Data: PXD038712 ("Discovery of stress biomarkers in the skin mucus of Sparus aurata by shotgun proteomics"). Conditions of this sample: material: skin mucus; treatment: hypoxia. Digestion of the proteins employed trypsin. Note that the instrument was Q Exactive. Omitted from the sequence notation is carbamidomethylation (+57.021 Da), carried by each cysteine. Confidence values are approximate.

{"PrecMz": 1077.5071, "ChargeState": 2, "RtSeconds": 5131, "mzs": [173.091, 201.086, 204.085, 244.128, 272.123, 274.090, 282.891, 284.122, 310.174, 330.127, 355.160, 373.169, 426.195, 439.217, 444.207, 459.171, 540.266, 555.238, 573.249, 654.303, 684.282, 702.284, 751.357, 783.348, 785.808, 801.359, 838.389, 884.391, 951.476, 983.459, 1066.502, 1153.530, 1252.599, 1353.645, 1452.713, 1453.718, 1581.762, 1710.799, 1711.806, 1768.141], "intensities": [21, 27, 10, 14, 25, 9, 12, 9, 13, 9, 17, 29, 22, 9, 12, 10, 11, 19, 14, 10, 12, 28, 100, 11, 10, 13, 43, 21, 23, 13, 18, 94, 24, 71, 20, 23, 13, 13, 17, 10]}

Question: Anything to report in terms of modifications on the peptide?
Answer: Modifications to report: none.

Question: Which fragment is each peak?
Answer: b2+ at 173.091 | int(AE) at 201.086 | b3+ at 244.128 | int(AAE) at 272.123 | y2+ at 310.174 | int(EAE) at 330.127 | b4-H2O+ at 355.160 | b4+ at 373.169 | b5-H2O+ at 426.195 | y3+ at 439.217 | b5+ at 444.207 | int(EAEE) at 459.171 | y4+ at 540.266 | b6-H2O+ at 555.238 | b6+ at 573.249 | y5+ at 654.303 | b7-H2O+ at 684.282 | b7+ at 702.284 | y6+ at 751.357 | b8-H2O+ at 783.348 | b8+ at 801.359 | y7+ at 838.389 | b9-H2O+ at 884.391 | y8+ at 951.476 | b10-H2O+ at 983.459 | y9+ at 1066.502 | y10+ at 1153.530 | y11+ at 1252.599 | y12+ at 1353.645 | y13+ at 1452.713 | y13+ isotope at 1453.718 | y14+ at 1581.762 | y15+ at 1710.799 | y15+ isotope at 1711.806

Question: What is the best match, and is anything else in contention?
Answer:
#1 TAAEAEEVTVSDLSPNTEYK, probability 99%

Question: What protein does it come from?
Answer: NACHT domain-containing protein (A0A671WF72), residues 1428 to 1447 (not unique: other genes encoding it, 6).